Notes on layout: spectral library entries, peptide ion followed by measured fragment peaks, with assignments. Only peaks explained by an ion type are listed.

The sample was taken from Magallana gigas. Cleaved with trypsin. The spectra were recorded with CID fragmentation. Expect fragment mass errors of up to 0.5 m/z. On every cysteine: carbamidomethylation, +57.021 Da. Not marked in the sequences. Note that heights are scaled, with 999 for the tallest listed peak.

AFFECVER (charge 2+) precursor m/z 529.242
175.18	37	y1
191.11	166	a2
219.13	191	b2
304.24	91	y2
366.35	107	b3
403.31	56	y3
420.38	773	y6^2
493.79	166	y7^2
495.17	104	b4
496.31	26	b4 M+1
520.38	365	precursor-18^2
563.27	239	y4
564.30	39	y4 M+1
692.30	365	y5
693.34	122	y5 M+1
754.34	80	b6
839.39	999	y6
840.40	294	y6 M+1
883.38	80	b7
Assignment confidence: 99%

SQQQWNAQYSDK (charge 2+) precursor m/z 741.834
349.26	246	y3
472.26	171	b4
512.20	502	y4
513.18	126	y4 M+1
634.42	556	y10^2
640.36	355	y5
658.31	312	b5
711.37	377	y6
712.40	117	y6 M+1
732.70	595	precursor-18^2
772.44	91	b6
825.37	781	y7
843.36	150	b7
954.37	129	b8-17
971.41	142	b8
1011.42	999	y8
1012.42	398	y8 M+1
1117.44	103	b9-17
1134.44	156	b9
1135.46	89	b9 M+1
1139.48	445	y9
1140.45	163	y9 M+1
1267.54	219	y10
1268.53	121	y10 M+1
Assignment confidence: 99%

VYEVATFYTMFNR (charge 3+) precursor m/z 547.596
235.17	222	a2
263.20	313	b2
284.25	111	y4^2
334.90	214	y5^2
392.24	114	b3
416.35	275	y6^2
436.30	999	y3
437.29	134	y3 M+1
487.40	353	b8^2
491.27	155	b4
537.63	452	b9^2
562.32	161	b5
567.05	805	y4
568.21	151	y4 M+1
594.47	758	b10-18^2
603.48	285	b10^2
616.46	347	y10-18^2
645.35	119	b6-18
663.33	174	b6
668.32	532	y5
669.34	168	y5 M+1
677.03	132	b11^2
689.99	327	y11^2
762.53	214	y12-18^2
792.34	201	b7-18
810.36	234	b7
831.37	167	y6
973.43	150	b8
1074.50	141	b9
Assignment confidence: 99%

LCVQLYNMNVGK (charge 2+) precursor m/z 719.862
274.24	259	b2
373.34	178	b3
417.38	161	y4
501.31	190	b4
548.37	124	y5
583.71	79	y10^2
586.40	101	a5
614.39	381	b5
615.47	155	b5 M+1
662.43	475	y6
711.19	817	precursor-18^2
777.47	289	b6
778.49	127	b6 M+1
808.39	97	y7-17
825.47	999	y7
826.50	420	y7 M+1
874.48	94	b7-17
891.52	98	b7
938.54	518	y8
939.51	308	y8 M+1
1022.46	130	b8
1049.59	82	y9-17
1066.60	669	y9
1067.58	337	y9 M+1
1165.69	608	y10
1166.65	383	y10 M+1
1218.62	114	b10-17
1235.61	296	b10
1236.65	185	b10 M+1
Assignment confidence: 99%